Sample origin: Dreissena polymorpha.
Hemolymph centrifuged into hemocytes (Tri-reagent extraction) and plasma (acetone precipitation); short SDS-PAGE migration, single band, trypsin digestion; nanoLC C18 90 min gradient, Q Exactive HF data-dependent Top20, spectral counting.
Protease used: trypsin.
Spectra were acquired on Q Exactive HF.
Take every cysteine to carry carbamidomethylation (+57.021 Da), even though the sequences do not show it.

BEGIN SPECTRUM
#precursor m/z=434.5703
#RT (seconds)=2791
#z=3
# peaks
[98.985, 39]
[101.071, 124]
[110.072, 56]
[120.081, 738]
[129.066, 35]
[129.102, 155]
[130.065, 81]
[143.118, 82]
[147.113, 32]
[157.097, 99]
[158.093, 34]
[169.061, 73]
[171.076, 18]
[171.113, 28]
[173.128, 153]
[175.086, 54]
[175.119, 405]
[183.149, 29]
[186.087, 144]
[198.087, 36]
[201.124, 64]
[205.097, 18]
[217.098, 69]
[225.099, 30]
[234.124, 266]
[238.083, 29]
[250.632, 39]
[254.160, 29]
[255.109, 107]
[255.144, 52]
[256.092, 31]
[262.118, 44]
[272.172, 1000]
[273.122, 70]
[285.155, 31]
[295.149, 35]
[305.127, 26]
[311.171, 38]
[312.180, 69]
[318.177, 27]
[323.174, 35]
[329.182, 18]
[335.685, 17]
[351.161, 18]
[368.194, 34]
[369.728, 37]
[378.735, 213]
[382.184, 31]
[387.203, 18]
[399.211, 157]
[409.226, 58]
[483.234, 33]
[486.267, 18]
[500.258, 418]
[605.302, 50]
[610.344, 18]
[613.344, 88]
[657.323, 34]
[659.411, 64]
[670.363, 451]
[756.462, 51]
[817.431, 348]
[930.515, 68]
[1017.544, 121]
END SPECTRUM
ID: VGQSLFGITSHR
Probability correct: 0.99
Alternative assignments: none
Molecular formula: C57H92N18O17
Monoisotopic mass: 1300.6888 Da
Precursor mass error: +0.2 ppm
Intensity explained: 62%
Cleavages seen: 10 of 11
Protein: Uncharacterized protein (DPMN_009250, A0A9D4S0F2)
Protein positions: 39-50
Taxon: Dreissena polymorpha
Neutral mass: 1300.689 Da
Residues the ladder does not order: V1-G2
Peak assignments: 175.12 is y(1), 312.18 is y(2), 399.21 is y(3), 500.26 is y(4), 250.63 is y(4)++, 613.34 is y(5), 670.36 is y(6), 335.69 is y(6)++, 817.43 is y(7), 930.52 is y(8), 1017.54 is y(9), 157.10 is b(2), 285.16 is b(3), 158.09 is y(1)-NH3, 295.15 is y(2)-NH3, 382.18 is y(3)-NH3, 483.23 is y(4)-NH3, 129.10 is a(2), 143.12 is int(GI-CO), 171.11 is int(GI), 173.13 is int(SL-CO), 186.09 is int(GQ), 201.12 is int(SL), 205.10 is int(FG), 225.10 is int(SH), 255.11 is int(GQS-H2O), 273.12 is int(GQS), 311.17 is int(QSL-H2O), 329.18 is int(QSL), 101.07 is immonium Q, 110.07 is immonium H, 120.08 is immonium F